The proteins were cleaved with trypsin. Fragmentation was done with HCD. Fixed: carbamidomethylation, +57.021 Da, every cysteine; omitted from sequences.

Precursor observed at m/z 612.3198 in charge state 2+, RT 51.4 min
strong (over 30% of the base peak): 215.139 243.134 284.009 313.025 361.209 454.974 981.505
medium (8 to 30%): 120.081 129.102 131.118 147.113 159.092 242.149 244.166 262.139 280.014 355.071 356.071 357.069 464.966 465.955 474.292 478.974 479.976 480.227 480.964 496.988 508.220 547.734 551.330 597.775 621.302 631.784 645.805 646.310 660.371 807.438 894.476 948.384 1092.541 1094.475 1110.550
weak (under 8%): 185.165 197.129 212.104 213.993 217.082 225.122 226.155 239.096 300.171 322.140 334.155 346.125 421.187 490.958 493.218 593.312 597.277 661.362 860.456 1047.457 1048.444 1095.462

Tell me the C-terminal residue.
K, that is, lysine.

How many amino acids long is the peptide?
10 residues long.

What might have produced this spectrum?
  LQ[+0.9840]SSFWIVDK, probability 99%

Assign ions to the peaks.
147.113 -> y1, 262.139 -> y2, 361.209 -> y3, 474.292 -> y4, 660.371 -> y5, 807.438 -> y6, 894.476 -> y7, 981.505 -> y8, 1110.550 -> y9, 243.134 -> b2, 129.102 -> y1-H2O, 1092.541 -> y9-H2O, 225.122 -> b2-H2O, 215.139 -> a2, 217.082 -> int Q[+0.9840]S, 300.171 -> int WI, 322.140 -> int SSF, 334.155 -> int FW, 421.187 -> int SFW, 508.220 -> int SSFW, 120.081 -> imm. F, 159.092 -> imm. W